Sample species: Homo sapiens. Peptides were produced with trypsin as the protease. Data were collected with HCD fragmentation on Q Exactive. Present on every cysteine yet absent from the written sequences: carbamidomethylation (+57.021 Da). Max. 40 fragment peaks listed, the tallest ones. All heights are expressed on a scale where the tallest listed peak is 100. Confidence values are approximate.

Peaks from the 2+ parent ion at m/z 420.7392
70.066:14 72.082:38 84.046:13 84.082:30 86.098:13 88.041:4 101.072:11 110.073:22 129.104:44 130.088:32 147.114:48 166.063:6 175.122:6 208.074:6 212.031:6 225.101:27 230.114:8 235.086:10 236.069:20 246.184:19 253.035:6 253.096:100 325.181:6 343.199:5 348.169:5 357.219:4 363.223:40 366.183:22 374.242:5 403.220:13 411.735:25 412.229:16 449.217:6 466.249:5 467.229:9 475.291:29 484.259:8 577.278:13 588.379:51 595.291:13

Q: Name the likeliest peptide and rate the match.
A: {"DHLTQVK": "99%"}

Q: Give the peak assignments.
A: 72.08 imm. V, 84.05 imm. Q-NH3, 84.08 imm. K-NH3, 86.10 imm. L/I, 88.04 a1, 101.07 imm. Q, 110.07 imm. H, 129.10 y1-H2O, 130.09 y1-NH3, 147.11 y1, 225.10 a2, 230.11 internal-TQ, 235.09 b2-H2O, 246.18 y2, 253.10 b2, 343.20 internal-LTQ, 348.17 b3-H2O, 357.22 y3-NH3, 363.22 y6^2, 366.18 b3, 374.24 y3, 411.74 precursor-H2O^2, 412.23 precursor-NH3^2, 449.22 b4-H2O, 467.23 b4, 475.29 y4, 577.28 b5-H2O, 588.38 y5, 595.29 b5

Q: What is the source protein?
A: Enoyl-CoA hydratase, mitochondrial (ECHS1, P30084), residues 121 to 127.